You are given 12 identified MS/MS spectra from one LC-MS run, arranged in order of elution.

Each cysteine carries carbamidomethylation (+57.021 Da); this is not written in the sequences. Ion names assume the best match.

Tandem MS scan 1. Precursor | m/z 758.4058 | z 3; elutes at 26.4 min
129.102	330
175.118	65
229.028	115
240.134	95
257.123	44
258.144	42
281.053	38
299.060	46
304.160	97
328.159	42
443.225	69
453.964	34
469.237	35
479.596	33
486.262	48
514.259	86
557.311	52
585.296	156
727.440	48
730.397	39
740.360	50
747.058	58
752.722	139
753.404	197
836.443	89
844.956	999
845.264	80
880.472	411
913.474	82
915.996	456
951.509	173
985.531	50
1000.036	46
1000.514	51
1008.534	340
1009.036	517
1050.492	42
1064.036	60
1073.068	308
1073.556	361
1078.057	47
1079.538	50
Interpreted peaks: {"175.12": "y1", "304.16": "y2", "913.47": "y8", "844.96": "y16^2+", "880.47": "y17^2+", "916.00": "y18^2+", "951.51": "y19^2+", "1008.53": "y20^2+", "1073.07": "y21^2+", "258.14": "b2", "443.23": "b4", "514.26": "b5", "585.30": "b6", "985.53": "b20^2+", "836.44": "y16-17^2+", "1064.04": "y21-18^2+", "240.13": "b2-18", "752.72": "parent-17^3+", "257.12": "int NAA", "328.16": "int NAAA", "1009.04": "y20^2+ iso1"}
Peptide: KENAAAPSPVRAPAPSPAKEER
Reliability: 0.90

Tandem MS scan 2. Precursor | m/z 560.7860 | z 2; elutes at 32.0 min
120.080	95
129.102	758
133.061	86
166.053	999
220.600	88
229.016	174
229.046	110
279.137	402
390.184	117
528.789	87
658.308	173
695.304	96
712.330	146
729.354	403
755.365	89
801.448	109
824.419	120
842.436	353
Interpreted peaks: {"166.05": "y1", "279.14": "y2", "658.31": "b6", "729.35": "b7", "842.44": "b8", "712.33": "b7-17", "824.42": "b8-18", "528.79": "parent-64^2+"}
Peptide: KETNNAAIIM(+15.99)
Reliability: 0.90

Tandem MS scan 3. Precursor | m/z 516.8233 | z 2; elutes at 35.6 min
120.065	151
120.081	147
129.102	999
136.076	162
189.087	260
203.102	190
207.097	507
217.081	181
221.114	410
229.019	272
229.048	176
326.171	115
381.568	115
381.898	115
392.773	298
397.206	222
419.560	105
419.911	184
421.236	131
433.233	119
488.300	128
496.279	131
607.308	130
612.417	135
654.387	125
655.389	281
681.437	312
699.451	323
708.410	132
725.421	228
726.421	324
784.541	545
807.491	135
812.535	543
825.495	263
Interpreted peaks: {"120.07": "y1", "221.11": "y2", "612.42": "b5", "699.45": "b6", "812.54": "b7", "203.10": "y2-18", "681.44": "b6-18", "784.54": "a7"}
Peptide: KRLLTSITT
Reliability: 0.99

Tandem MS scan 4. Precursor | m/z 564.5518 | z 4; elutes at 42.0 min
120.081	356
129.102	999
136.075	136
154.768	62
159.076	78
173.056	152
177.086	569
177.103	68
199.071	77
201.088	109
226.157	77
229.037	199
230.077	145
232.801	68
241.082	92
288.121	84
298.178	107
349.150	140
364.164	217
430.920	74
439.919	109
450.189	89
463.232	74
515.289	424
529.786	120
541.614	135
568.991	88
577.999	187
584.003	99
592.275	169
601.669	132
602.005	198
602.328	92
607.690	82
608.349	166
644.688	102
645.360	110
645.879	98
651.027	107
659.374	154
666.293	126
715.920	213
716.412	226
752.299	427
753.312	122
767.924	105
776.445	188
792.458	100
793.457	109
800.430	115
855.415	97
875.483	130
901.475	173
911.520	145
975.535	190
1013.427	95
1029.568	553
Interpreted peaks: {"177.09": "y2", "1029.57": "b9", "515.29": "b9^2+", "776.45": "b14^2+", "875.48": "b16^2+", "584.00": "b16^3+", "607.69": "b17^3+", "975.54": "b18^2+", "159.08": "y2-18", "288.12": "y3-18", "767.92": "b14-17^2+", "298.18": "int PLS"}
Peptide: KTLQRSLSDPKPLSPTAEESA
Reliability: 0.90

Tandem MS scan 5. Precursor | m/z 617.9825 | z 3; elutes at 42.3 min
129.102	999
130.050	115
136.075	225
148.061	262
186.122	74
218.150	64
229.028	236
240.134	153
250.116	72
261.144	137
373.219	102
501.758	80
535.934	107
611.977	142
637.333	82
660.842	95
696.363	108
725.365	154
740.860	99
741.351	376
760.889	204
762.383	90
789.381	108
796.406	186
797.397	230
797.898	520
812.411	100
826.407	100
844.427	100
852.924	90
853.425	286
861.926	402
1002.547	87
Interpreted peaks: {"148.06": "y1", "261.14": "y2", "129.10": "b2^2+", "660.84": "b12^2+", "725.37": "b13^2+", "760.89": "b14^2+", "796.41": "b15^2+", "130.05": "y1-18", "853.43": "y16-18^2+", "844.43": "b16-17^2+", "611.98": "parent-18^3+", "186.12": "int GK", "136.08": "immonium Y"}
Peptide: KKSYALDGKEEAEAALE
Reliability: 0.90

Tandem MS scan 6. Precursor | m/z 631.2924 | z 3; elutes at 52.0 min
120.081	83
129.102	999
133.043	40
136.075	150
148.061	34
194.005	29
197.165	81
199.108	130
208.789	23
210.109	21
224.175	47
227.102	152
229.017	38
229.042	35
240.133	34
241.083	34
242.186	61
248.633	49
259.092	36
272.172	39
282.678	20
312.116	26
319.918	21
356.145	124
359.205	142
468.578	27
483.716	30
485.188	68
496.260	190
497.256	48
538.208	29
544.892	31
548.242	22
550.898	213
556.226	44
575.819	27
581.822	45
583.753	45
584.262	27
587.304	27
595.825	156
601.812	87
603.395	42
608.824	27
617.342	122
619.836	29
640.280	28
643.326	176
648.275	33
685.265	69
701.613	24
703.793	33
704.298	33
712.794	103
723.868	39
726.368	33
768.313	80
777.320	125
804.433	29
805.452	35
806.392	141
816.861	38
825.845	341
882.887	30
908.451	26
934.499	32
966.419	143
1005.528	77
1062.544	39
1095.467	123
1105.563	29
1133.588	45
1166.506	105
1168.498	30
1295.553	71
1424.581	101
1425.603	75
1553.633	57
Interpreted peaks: {"272.17": "y2", "359.21": "y3", "496.26": "y4", "248.63": "y4^2+", "643.33": "y5", "806.39": "y6", "966.42": "y7", "483.72": "y7^2+", "1095.47": "y8", "548.24": "y8^2+", "1166.51": "y9", "583.75": "y9^2+", "1295.55": "y10", "648.28": "y10^2+", "1424.58": "y11", "712.79": "y11^2+", "1553.63": "y12", "777.32": "y12^2+", "825.85": "y13^2+", "550.90": "y13^3+", "242.19": "b2", "726.37": "b6", "703.79": "y11-18^2+", "704.30": "y11-17^2+", "768.31": "y12-18^2+", "224.18": "b2-18", "908.45": "b8-18", "199.11": "int PE-28", "227.10": "int PE", "241.08": "int EE-18", "259.09": "int EE", "356.15": "int PEE", "485.19": "int PEEE", "556.23": "int PEEEA", "685.27": "int PEEEAE", "120.08": "immonium F", "133.04": "immonium C(cam)", "136.08": "immonium Y"}
Peptide: KLPEEEAECYFHSRP
Reliability: 0.99

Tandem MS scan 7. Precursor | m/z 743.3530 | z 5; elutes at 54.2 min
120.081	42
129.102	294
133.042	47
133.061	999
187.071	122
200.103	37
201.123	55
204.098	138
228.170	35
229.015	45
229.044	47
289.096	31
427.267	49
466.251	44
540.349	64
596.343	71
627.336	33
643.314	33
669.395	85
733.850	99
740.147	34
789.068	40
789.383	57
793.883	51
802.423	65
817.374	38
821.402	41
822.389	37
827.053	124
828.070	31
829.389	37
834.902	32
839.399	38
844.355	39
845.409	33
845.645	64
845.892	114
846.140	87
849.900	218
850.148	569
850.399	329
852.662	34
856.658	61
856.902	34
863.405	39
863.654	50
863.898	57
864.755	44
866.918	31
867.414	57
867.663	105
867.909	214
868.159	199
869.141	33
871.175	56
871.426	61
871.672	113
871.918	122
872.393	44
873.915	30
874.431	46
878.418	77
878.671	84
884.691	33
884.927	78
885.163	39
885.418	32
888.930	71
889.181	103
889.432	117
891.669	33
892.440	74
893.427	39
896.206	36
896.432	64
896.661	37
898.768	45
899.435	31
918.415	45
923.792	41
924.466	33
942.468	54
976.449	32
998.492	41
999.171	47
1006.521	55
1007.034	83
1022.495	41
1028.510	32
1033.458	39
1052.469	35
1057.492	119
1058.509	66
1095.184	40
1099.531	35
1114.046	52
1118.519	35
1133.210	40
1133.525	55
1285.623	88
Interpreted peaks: {"133.06": "y1", "204.10": "y2", "228.17": "b2", "427.27": "b4", "540.35": "b5", "669.40": "b6", "1028.51": "b9", "1285.62": "b11", "643.31": "b11^2+", "893.43": "b15^2+", "1057.49": "b18^2+", "1114.05": "b19^2+", "827.05": "b21^3+", "864.76": "b22^3+", "998.49": "b26^3+", "187.07": "y2-17", "133.04": "immonium C(cam)"}
Peptide: KVAQLEAQCQEPCKDTVQIHDITGKDCQDIAN
Reliability: 0.90

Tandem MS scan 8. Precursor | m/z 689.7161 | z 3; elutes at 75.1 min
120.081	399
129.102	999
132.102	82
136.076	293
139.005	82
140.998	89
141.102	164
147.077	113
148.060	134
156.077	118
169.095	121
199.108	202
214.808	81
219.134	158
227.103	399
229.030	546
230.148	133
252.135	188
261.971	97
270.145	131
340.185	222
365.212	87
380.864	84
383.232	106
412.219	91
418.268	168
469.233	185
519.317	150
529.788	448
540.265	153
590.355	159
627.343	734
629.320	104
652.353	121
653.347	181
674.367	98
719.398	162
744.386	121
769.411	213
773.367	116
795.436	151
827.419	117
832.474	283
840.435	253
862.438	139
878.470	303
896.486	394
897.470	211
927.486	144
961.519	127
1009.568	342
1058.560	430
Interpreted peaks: {"132.10": "y1", "219.13": "y2", "418.27": "y4", "519.32": "y5", "590.36": "y6", "719.40": "y7", "832.47": "y8", "961.52": "y9", "1058.56": "y10", "529.79": "y10^2+", "627.34": "b6", "795.44": "b8", "896.49": "b9", "1009.57": "b10", "878.47": "b9-18", "230.15": "a2", "252.14": "int PAT-18", "270.15": "int PAT", "340.19": "int LPE", "383.23": "int PATL", "469.23": "int PELE", "540.27": "int PELEA"}
Peptide: KEAQAVPATLPELEATKASL
Reliability: 0.99

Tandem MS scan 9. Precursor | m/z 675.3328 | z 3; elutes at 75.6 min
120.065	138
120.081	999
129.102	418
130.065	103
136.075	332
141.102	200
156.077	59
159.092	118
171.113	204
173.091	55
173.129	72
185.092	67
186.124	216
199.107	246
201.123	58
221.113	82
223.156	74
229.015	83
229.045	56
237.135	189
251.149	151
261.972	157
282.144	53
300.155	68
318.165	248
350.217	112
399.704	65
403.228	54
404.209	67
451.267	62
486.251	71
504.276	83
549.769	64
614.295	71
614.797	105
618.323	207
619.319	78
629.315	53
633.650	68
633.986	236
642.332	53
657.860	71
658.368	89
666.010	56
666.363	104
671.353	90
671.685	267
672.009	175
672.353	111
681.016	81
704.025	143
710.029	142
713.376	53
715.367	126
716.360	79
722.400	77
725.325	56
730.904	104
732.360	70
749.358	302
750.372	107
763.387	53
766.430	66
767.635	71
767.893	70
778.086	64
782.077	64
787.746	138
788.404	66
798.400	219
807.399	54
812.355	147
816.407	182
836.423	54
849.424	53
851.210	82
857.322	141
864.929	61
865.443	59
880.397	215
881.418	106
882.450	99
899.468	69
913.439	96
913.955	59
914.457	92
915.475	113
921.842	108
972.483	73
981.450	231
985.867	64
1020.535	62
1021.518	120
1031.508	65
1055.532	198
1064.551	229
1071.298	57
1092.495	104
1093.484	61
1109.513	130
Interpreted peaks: {"403.23": "y3", "504.28": "y4", "618.32": "y5", "749.36": "y6", "880.40": "y7", "981.45": "y8", "1109.51": "y9", "715.37": "b6", "816.41": "b7", "915.48": "b8", "1092.50": "y9-17", "120.08": "b2-18^2+", "185.09": "b3-17^2+", "798.40": "b7-18", "399.70": "b7-18^2+", "629.32": "b11-18^2+"}
Peptide: KQEESITVQTMMNTLRD
Reliability: 0.99

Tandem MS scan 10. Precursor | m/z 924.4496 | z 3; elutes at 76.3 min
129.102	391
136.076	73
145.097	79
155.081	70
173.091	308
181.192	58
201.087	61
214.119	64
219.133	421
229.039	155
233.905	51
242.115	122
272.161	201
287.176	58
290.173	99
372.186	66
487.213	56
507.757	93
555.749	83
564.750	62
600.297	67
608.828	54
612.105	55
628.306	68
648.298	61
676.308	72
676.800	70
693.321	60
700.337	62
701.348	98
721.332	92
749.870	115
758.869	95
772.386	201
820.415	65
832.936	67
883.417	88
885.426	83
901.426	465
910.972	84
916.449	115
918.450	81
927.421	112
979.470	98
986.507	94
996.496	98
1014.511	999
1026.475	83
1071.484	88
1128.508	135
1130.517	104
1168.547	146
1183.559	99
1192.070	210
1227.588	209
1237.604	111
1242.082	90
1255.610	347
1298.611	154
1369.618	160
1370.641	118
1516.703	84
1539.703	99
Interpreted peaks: {"219.13": "y2", "290.17": "y3", "1516.70": "y15", "758.87": "y15^2+", "372.19": "b3", "487.21": "b4", "701.35": "b6", "772.39": "b7", "901.43": "b8", "1014.51": "b9", "507.76": "b9^2+", "1255.61": "b12", "628.31": "b12^2+", "1192.07": "b23^2+", "272.16": "y3-18", "749.87": "y15-18^2+", "883.42": "b8-18", "996.50": "b9-18", "1237.60": "b12-18", "1026.48": "b19-17^2+", "1183.56": "b23-17^2+", "918.45": "parent-18^3+", "145.10": "int AT-28", "155.08": "int PG", "173.09": "int AT", "201.09": "int AE", "242.12": "int PGS"}
Peptide: KQDDTLAELPGSPPEKCDSLGSGVATV
Reliability: 0.90

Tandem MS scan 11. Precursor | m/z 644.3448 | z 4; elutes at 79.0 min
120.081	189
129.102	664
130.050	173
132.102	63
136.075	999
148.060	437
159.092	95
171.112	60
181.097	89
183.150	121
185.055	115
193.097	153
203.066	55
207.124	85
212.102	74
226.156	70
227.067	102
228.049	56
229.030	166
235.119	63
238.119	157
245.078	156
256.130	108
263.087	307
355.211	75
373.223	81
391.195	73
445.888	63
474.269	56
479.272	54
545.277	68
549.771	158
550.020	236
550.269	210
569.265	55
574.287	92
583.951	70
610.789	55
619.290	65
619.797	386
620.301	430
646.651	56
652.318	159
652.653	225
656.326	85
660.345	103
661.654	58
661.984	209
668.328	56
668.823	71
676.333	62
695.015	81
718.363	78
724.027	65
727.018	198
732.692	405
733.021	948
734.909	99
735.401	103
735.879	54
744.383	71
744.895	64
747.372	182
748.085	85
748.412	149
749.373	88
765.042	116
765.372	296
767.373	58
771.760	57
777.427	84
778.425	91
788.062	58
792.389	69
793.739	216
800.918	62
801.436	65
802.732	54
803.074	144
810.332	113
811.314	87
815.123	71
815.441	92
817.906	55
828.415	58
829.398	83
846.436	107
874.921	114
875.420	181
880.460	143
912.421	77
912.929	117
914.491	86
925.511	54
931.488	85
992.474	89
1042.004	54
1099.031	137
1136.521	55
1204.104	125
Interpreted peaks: {"181.10": "y3^2+", "474.27": "y4", "660.35": "y5", "747.37": "y6", "846.44": "y7", "734.91": "y12^2+", "778.43": "y13^2+", "880.46": "y15^2+", "815.44": "b7", "744.38": "b13^2+", "914.49": "b16^2+", "545.28": "b10-17^2+", "735.40": "b13-18^2+", "735.88": "b13-17^2+", "120.08": "immonium F", "159.09": "immonium W"}
Peptide: KLICQATGFSPRQIQVSWLREG
Reliability: 0.90

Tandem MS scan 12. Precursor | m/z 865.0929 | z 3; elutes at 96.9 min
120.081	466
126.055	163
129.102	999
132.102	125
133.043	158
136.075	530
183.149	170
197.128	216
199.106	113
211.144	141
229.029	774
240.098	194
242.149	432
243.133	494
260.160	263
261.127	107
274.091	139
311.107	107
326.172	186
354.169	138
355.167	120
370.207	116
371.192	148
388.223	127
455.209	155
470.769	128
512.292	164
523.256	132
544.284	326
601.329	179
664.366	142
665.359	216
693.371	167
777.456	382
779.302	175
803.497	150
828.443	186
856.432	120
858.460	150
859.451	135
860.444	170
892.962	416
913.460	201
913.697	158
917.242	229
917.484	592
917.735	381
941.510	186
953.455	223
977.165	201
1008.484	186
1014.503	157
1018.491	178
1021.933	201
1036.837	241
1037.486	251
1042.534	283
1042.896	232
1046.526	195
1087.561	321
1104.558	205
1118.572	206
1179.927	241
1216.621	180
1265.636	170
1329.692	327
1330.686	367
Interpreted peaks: {"132.10": "y1", "260.16": "y2", "388.22": "y3", "664.37": "b6", "777.46": "b7", "470.77": "b8^2+", "1087.56": "b9", "544.28": "b9^2+", "1329.69": "b11", "665.36": "b11^2+", "242.15": "y2-18", "243.13": "y2-17", "370.21": "y3-18", "371.19": "y3-17", "326.17": "int PID", "523.26": "int VIYM(+15.99)", "133.04": "immonium C(cam)", "136.08": "immonium Y", "1330.69": "b11 iso1"}
Peptide: KHGLEVIYM(+15.99)IEPIDEYCVQQL
Reliability: 0.90

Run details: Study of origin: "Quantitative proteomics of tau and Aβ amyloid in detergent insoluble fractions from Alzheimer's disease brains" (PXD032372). Source organism: Homo sapiens. Sample details: material: frontal cortex; clinical group: Alzheimer's disease. For digestion, Lys-N was used. Mass spectrometer: Orbitrap Eclipse. Fragmentation method: HCD.